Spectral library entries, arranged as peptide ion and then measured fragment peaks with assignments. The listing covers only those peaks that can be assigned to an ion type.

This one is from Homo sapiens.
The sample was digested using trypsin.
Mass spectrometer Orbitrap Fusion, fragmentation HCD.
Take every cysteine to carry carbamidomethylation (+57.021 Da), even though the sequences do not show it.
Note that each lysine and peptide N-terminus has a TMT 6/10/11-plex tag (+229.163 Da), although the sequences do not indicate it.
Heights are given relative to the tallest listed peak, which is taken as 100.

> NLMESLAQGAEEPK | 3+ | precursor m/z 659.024
230.170 21 tag ion
237.168 7 y2^2+
257.124 6 internal AQG
376.276 30 y1
457.297 5 b2
473.328 100 y2
584.359 6 y3-18
588.340 8 b3
602.372 10 y3
717.379 13 b4
731.416 14 y4
786.403 18 b5-18
802.452 6 y5
804.412 28 b5
859.474 13 y6
899.489 7 b6-18
917.497 15 b6
988.533 20 b7
How sure: very strong

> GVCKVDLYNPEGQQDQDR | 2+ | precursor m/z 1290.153
175.119 44 y1
230.170 26 tag ion
386.258 12 b2
418.204 57 y3
533.231 6 y4
546.291 6 b3
754.424 6 b9^2+
846.371 38 y7
875.551 11 a4
903.549 18 b4
974.622 7 a5
1002.618 18 b5
1055.442 7 y9-17
1072.466 42 y9
1097.514 9 y16^2+
1117.644 100 b6
1169.480 7 y10-17
1186.509 19 y10
1203.090 15 b17^2+
1230.721 13 b7
1281.145 25 parent-18^2+
1281.642 56 parent-17^2+
1349.570 13 y11
1365.796 7 a8
1393.786 13 b8
1462.654 65 y12
1507.833 35 b9
1577.678 19 y13
1676.751 8 y14
1733.925 14 b11
How sure: very strong

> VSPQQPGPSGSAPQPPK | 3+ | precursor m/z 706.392
198.124 5 internal PQ-28
226.119 26 internal PQ
230.170 20 tag ion
285.694 25 y3^2+
301.243 8 a1
329.238 19 b1
376.276 37 y1
416.271 13 b2
473.329 22 y2
570.382 100 y3
613.389 5 a4
641.382 24 b4
674.877 8 y12^2+
680.432 11 y4-18
741.446 18 a5
769.441 81 b5
795.494 40 y5
923.515 15 b7
1251.659 7 b11
1294.692 7 a12
1322.694 15 b12
How sure: strong

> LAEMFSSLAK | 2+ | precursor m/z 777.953
120.081 25 imm. F
230.170 100 tag ion
315.259 27 a1
343.254 38 b1
376.275 57 y1
414.291 26 b2
447.313 27 y2
515.339 10 a3
543.334 39 b3
560.396 12 y3
647.435 17 y4
674.375 27 b4
734.463 33 y5
768.947 15 parent-18^2+
821.441 20 b5
881.533 27 y6
908.476 23 b6
995.508 18 b7
1012.574 29 y7
1108.590 14 b8
1141.610 23 y8
1179.628 16 b9
1212.648 36 y9
How sure: very strong